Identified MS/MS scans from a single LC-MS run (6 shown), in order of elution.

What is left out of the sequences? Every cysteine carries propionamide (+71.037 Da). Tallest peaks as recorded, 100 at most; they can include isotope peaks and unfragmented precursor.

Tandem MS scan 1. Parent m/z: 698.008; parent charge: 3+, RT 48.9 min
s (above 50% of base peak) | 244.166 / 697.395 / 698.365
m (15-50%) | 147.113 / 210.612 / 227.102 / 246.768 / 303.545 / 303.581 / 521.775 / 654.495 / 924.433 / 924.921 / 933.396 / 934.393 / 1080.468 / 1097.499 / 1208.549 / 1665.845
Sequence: RSTQESEDFKTYFLDPK isolated at M+1 (fairly high)
Modifications: none | Monoisotopic mass: 2089.9956 Da | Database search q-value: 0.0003 | Source protein: Acyl-coenzyme A thioesterase THEM4 (THEM4, A1A4L1)
Annotated peaks: 147.11 (y1); 244.17 (y2); 933.40 (b8); 1080.47 (b9); 1208.55 (b10); 924.43 (b15++); 934.39 (b8 isotope)

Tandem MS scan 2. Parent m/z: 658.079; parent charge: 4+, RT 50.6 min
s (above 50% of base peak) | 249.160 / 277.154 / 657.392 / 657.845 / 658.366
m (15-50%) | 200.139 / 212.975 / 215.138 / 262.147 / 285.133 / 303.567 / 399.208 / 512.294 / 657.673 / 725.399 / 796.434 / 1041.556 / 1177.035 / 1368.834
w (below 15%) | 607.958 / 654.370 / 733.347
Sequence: YLLEGTAETHELTEGSTANVLHSR isolated at M+1 (fairly high)
Modifications: none | Monoisotopic mass: 2627.2827 Da | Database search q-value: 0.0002 | Source protein: Vacuolar protein sorting 13 homolog C (VPS13C, E1BPX1)
Annotated peaks: 262.15 (y2); 399.21 (y3); 512.29 (y4); 725.40 (y6); 796.43 (y7); 1041.56 (y10); 277.15 (b2); 249.16 (a2); 215.14 (LT internal)

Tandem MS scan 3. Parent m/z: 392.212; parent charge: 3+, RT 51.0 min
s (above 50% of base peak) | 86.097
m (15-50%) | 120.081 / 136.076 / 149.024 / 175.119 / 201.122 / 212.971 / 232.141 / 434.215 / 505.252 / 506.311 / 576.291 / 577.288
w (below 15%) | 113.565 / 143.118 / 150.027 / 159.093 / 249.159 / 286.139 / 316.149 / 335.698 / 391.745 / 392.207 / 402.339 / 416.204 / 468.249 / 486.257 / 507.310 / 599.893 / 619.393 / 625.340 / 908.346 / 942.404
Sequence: VADISLAAW(+15.99)GR (fairly high)
Modifications: oxidation on W9 | Monoisotopic mass: 1173.6142 Da | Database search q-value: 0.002 | Source protein: Adenosylhomocysteinase (AHCY, Q3MHL4)
Annotated peaks: 175.12 (y1); 232.14 (y2); 434.22 (y3); 505.25 (y4); 576.29 (y5); 286.14 (b3); 486.26 (b5); 416.20 (y3-H2O); 468.25 (b5-H2O); 143.12 (a2); 201.12 (IS internal); 316.15 (DIS internal); 86.10 (immonium L/I); 159.09 (immonium W)

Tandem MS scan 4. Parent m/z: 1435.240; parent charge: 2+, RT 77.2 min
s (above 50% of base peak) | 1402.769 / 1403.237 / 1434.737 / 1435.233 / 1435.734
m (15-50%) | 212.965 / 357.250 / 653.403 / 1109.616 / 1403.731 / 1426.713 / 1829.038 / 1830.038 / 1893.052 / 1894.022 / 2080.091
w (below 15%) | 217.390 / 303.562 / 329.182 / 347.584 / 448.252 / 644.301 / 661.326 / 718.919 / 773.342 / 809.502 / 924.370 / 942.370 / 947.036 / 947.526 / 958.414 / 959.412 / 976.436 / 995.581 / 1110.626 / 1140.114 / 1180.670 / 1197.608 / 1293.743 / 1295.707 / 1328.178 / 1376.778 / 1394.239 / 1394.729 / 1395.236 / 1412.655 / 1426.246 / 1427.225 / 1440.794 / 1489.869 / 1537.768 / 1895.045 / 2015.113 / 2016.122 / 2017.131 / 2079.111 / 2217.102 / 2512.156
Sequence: TLNFNAEGEPELLM(+15.99)LANWRPAQPLK isolated at M+1 (high)
Modifications: oxidation on M14 | Monoisotopic mass: 2867.4640 Da | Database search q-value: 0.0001 | Source protein: Carbonic anhydrase 2 (CA2, P00921)
Annotated peaks: 357.25 (y3); 653.40 (y6); 809.50 (y7); 995.58 (y8); 1109.62 (y9); 1180.67 (y10); 1293.74 (y11); 1440.79 (y12); 1893.05 (y16); 947.04 (y16++); 2079.11 (y18); 1140.11 (y20++); 329.18 (b3); 661.33 (b6); 976.44 (b9); 1376.78 (y12-CH4SO); 1489.87 (y13-CH4SO); 1829.04 (y16-CH4SO); 2015.11 (y18-CH4SO); 644.30 (b6-NH3); 773.34 (b7-NH3); 958.41 (b9-H2O); 959.41 (b9-NH3); 1426.25 (precursor-NH3++); 1434.74 (precursor++); 1110.63 (y9 isotope); 1435.23 (precursor++ isotope); 1435.73 (precursor++ 2nd isotope); 1830.04 (y16-CH4SO isotope); 2016.12 (y18-CH4SO isotope); 2017.13 (y18-CH4SO 2nd isotope)

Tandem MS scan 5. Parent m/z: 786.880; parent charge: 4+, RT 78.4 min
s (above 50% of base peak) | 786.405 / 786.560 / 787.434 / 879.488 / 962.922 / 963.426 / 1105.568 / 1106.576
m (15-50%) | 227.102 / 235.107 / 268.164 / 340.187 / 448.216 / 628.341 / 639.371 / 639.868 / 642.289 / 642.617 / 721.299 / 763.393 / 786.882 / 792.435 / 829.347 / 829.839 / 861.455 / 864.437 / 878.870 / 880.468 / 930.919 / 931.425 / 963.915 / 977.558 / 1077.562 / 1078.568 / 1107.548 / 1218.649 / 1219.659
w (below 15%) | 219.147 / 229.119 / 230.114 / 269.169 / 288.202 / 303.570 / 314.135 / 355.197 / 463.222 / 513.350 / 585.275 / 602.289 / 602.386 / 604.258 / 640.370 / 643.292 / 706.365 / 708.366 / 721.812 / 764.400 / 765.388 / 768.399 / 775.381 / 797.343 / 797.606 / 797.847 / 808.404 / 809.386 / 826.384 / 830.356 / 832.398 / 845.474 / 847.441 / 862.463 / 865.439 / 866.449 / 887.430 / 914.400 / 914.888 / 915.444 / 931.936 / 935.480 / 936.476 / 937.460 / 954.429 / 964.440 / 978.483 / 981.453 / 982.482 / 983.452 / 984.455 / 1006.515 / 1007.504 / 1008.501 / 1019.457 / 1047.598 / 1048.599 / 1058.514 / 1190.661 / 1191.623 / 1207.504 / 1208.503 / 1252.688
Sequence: FRLN(+0.98)FLSPELPAVSEFSTSETM(+15.99)GHSADR isolated at M+2 (fairly high)
Modifications: deamidation on N4 and oxidation on M22 | Monoisotopic mass: 3141.4713 Da | Source protein: Trifunctional enzyme subunit beta, mitochondrial (HADHB, O46629)
Annotated peaks: 448.22 (y4); 585.28 (y5); 642.29 (y6); 1207.50 (y11); 604.26 (y11++); 721.30 (y13++); 829.35 (y15++); 878.87 (y16++); 914.40 (y17++); 962.92 (y18++); 1019.46 (y19++); 340.19 (b5++); 792.44 (b6); 879.49 (b7); 1105.57 (b9); 1218.65 (b10); 826.38 (y8-CH4SO); 797.34 (y15-CH4SO++); 930.92 (y18-CH4SO++); 861.46 (b7-H2O); 1190.66 (a10); 268.16 (PAV internal); 314.14 (SPE internal); 355.20 (PAVS internal); 463.22 (N(+0.98)FLS internal); 269.17 (PAV internal isotope); 643.29 (y6 isotope); 797.85 (y15-CH4SO++ isotope); 862.46 (b7-H2O isotope); 931.43 (y18-CH4SO++ isotope); 963.43 (y18++ isotope); 1106.58 (b9 isotope); 1208.50 (y11 isotope); 1219.66 (b10 isotope)

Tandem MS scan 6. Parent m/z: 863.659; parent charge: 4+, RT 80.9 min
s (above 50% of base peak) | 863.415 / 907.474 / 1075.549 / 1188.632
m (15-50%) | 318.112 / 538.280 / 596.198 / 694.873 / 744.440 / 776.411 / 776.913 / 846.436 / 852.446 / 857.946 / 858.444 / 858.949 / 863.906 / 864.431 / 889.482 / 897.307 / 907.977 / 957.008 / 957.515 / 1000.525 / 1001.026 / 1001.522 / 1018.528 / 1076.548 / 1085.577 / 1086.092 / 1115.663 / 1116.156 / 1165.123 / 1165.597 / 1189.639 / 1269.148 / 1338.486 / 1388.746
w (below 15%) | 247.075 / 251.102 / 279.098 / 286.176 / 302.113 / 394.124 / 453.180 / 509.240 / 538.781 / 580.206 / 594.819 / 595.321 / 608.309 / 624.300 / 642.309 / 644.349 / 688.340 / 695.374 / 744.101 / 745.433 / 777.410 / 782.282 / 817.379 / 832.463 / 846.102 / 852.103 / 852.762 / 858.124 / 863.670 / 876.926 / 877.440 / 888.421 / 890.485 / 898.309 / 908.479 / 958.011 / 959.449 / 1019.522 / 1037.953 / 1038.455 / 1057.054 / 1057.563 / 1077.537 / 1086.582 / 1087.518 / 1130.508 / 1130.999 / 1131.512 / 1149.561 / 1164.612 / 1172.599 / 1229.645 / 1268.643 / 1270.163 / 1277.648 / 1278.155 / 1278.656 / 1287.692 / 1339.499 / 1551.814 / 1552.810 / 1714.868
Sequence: AMDYDWDPEGTGLSVVYYTVLGEGSNSGAIKR isolated at M+1 (high)
Modifications: none | Monoisotopic mass: 3449.6086 Da | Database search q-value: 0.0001 | Source protein: Low-density lipoprotein receptor-related protein 2 (LRP2, F1N6H1)
Annotated peaks: 745.43 (y7); 832.46 (y8); 889.48 (y9); 1018.53 (y10); 1075.55 (y11); 538.28 (y11++); 1188.63 (y12); 594.82 (y12++); 1287.69 (y13); 644.35 (y13++); 1388.75 (y14); 694.87 (y14++); 1551.81 (y15); 776.41 (y15++); 1714.87 (y16); 857.95 (y16++); 907.47 (y17++); 957.01 (y18++); 1000.53 (y19++); 1057.05 (y20++); 1085.58 (y21++); 1164.61 (y23++); 1277.65 (y25++); 852.10 (y25+++); 318.11 (b3); 596.20 (b5); 782.28 (b6); 897.31 (b7); 1338.49 (b12); 1268.64 (y25-H2O++); 863.42 (precursor++++); 247.08 (MD internal); 251.10 (DY-CO internal); 279.10 (DY internal); 286.18 (SVV internal); 302.11 (DW internal); 394.12 (DYD internal); 580.21 (DYDW internal); 538.78 (y11++ isotope); 595.32 (y12++ isotope); 695.37 (y14++ isotope); 776.91 (y15++ isotope); 777.41 (y15++ 2nd isotope); 858.44 (y16++ isotope); 858.95 (y16++ 2nd isotope); 863.67 (precursor++++ isotope); 890.49 (y9 isotope); 898.31 (b7 isotope); 907.98 (y17++ isotope); 908.48 (y17++ 2nd isotope); 957.52 (y18++ isotope); 958.01 (y18++ 2nd isotope); 1001.03 (y19++ isotope); 1001.52 (y19++ 2nd isotope); 1057.56 (y20++ isotope); 1076.55 (y11 isotope); 1165.12 (y23++ isotope); 1189.64 (y12 isotope); 1269.15 (y25-H2O++ isotope); 1278.16 (y25++ isotope); 1278.66 (y25++ 2nd isotope); 1339.50 (b12 isotope); 1552.81 (y15 isotope)

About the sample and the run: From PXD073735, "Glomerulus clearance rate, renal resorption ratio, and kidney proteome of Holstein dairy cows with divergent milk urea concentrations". Sample species: Bos taurus. For digestion, trypsin was used. The experiment used Q Exactive HF as its mass spectrometer.